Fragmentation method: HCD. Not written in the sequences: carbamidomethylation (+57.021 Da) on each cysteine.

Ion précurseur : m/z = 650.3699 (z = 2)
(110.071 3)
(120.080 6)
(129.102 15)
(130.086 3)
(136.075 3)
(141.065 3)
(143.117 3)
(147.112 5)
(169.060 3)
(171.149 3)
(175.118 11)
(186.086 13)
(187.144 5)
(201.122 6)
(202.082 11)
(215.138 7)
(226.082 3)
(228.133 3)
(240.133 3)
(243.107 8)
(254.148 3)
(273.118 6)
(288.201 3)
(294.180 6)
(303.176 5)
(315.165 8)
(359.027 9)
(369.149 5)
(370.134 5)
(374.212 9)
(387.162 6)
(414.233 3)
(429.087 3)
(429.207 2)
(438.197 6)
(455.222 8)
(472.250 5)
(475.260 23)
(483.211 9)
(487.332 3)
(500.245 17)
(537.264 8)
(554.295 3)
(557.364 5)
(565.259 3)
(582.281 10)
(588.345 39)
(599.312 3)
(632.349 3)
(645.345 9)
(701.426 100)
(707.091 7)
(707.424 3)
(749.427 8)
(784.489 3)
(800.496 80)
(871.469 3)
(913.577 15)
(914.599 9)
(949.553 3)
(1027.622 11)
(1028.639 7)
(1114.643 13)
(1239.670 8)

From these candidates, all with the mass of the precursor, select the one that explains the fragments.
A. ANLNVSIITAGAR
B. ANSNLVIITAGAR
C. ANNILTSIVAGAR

(B)
b and y ions that find a matching peak: 9 for A, 15 for B and 5 for C.

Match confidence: very strong
Explained peaks:
* 701.426 = y7
* 800.496 = y8
* 588.345 = y6
* 475.260 = y5
* 500.245 = b5
* 913.577 = y9
* 186.086 = b2
* 1114.643 = y11
* 1027.622 = y10
* 175.118 = y1
* 202.082 = int NS
* 582.281 = b6-NH3
* 483.211 = b5-NH3
* 374.212 = y4
* 315.165 = int SNL
* 215.138 = int IT
* 387.162 = b4
* 273.118 = b3
* 472.250 = a5
* 303.176 = y3
* 369.149 = b4-H2O
* 187.144 = int IT-CO
* 370.134 = b4-NH3
* 169.060 = b2-NH3
* 414.233 = int SNLV
* 599.312 = b6
* 228.133 = int NL
* 429.207 = int NSNL